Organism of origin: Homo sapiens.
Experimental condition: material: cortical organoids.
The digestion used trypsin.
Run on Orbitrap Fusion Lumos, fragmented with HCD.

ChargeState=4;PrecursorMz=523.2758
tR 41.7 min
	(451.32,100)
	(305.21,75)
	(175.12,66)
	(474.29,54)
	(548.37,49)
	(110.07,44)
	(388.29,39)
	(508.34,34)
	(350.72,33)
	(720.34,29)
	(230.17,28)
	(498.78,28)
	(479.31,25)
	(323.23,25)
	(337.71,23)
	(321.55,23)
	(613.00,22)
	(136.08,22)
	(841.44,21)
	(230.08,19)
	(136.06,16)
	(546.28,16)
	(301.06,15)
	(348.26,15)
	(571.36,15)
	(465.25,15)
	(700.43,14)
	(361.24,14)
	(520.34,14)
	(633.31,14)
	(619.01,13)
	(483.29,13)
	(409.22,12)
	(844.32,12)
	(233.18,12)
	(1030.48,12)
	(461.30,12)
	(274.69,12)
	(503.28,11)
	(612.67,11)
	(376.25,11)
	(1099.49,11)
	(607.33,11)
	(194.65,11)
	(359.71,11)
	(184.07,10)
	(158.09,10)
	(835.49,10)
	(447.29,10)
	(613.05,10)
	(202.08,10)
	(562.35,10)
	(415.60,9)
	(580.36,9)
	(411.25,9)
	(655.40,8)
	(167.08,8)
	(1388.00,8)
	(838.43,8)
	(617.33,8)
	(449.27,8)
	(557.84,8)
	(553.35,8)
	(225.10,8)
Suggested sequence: [TMTpro]-RK[TMTpro]S[Phospho]FYSSHYAR
Match confidence: probable, 90%
Other contenders: [TMTpro]-RK[TMTpro]SFY[Phospho]SSHYAR, outside chance, 5%
Localization is not certain.
Backbone bonds with an ion: 6 of 10
Protein match: Periphilin-1 (PPHLN1, Q8NEY8)
Residues: 108-118
Taxon: Homo sapiens
Observed mass: 2089.074 Da
Peak annotations (first sequence): 175.12 -> y1; 409.22 -> y3; 546.28 -> y4; 633.31 -> y5; 720.34 -> y6; 1030.48 -> y8; 841.44 -> b8^2+; 158.09 -> y1-NH3; 1099.49 -> y9-H3PO4; 498.78 -> p-H3PO4^4+; 110.07 -> H immonium; 136.08 -> Y immonium; 305.21 -> tag ion